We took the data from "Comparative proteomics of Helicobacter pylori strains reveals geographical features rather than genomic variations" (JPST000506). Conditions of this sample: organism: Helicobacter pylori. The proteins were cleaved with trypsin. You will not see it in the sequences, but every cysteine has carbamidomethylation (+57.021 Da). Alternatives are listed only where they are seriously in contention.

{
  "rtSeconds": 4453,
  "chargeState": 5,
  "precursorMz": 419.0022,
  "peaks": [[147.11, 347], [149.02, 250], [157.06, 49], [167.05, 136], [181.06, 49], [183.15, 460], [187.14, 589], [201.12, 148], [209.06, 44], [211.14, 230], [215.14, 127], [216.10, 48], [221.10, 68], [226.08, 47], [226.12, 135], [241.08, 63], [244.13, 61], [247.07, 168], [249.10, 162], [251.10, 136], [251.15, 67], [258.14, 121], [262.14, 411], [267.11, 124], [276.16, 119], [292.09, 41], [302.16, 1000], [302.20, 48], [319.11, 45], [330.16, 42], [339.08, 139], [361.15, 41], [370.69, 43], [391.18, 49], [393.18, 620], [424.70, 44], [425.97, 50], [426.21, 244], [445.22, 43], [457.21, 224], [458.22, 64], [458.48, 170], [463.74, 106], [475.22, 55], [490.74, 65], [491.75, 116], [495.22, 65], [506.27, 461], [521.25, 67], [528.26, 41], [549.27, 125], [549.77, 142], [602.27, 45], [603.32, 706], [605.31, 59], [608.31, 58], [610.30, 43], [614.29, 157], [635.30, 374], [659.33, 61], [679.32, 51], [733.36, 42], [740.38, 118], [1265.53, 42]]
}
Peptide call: NEEENHKLDIEHPLMDK
How sure: confident, 99%
Modified residues: none; Molecular formula: C88H139N25O32S; Calculated monoisotopic mass: 2089.9739 Da; Precursor mass error: +0.4 ppm; Bonds covered: 8 of 16; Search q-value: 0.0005
Explained peaks: 147.11 = y1, 183.15 = int. PL-CO, 211.14 = int. PL, 216.10 = a2, 226.08 = b2-H2O, 244.13 = y2-H2O, 249.10 = int. EH-H2O, 262.14 = y2, 267.11 = int. EH, 302.16 = y5^2, 370.69 = y6^2, 393.18 = y3, 426.21 = y7-H2O^2, 457.21 = int. PLMD, 491.75 = y8^2, 495.22 = int. DIEH, 506.27 = y4, 549.27 = y9^2, 549.77 = y9^2+i, 603.32 = y5, 740.38 = y6